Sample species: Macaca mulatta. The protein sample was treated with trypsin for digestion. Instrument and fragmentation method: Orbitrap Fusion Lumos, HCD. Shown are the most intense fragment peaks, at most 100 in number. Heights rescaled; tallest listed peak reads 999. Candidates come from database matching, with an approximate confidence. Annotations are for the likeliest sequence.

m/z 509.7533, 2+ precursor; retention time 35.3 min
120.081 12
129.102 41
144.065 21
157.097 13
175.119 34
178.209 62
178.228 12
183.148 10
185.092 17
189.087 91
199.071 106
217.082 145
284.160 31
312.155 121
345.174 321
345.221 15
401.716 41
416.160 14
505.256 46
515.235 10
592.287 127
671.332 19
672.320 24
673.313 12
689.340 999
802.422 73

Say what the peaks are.
y1+ +R 175.119
y3+ +AV 345.221
y4+ +C[Carbamidomethyl] 505.256
y5+ +S 592.287
y6+ +P 689.340
y6++ 345.174
y7+ +L 802.422
y7++ 401.716
b2+ +DT 217.082
y6-H2O+ 671.332
b2-H2O+ 199.071
b3-H2O+ 312.155
a2+ 189.087
internal-PS-CO 157.097
internal-PS 185.092
internal-PSC[Carbamidomethyl]A 416.160

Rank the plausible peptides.
DTLPSC[Carbamidomethyl]AVR
Chance of being right: 99%

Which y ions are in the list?
y1, y3, y4, y5, y6 and y7.